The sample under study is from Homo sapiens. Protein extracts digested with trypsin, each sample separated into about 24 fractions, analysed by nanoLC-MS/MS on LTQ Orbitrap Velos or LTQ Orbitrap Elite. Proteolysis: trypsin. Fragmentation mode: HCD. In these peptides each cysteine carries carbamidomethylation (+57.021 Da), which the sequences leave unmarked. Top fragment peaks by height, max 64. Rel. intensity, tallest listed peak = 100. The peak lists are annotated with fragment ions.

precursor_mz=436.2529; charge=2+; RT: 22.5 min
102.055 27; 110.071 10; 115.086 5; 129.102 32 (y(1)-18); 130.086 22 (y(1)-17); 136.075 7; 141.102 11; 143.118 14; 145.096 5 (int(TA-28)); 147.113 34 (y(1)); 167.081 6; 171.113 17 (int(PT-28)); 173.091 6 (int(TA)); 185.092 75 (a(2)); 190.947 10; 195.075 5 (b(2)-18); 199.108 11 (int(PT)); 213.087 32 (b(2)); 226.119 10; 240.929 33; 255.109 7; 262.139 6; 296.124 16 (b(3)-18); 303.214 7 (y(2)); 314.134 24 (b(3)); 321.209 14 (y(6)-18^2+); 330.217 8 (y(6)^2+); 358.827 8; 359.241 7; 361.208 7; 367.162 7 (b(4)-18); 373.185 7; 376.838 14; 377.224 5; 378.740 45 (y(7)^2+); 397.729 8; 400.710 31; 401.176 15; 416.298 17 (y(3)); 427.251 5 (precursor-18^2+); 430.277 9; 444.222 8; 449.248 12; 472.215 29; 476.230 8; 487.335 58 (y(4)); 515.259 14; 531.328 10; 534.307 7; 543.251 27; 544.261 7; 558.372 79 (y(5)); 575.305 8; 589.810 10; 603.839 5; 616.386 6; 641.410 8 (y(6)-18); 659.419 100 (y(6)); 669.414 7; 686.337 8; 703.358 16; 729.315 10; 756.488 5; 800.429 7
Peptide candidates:
#1 DPTAALRK - 0.99
Precursor error: -1.2 ppm
Precursor neutral mass: 870.491 Da
Order taken from the database: none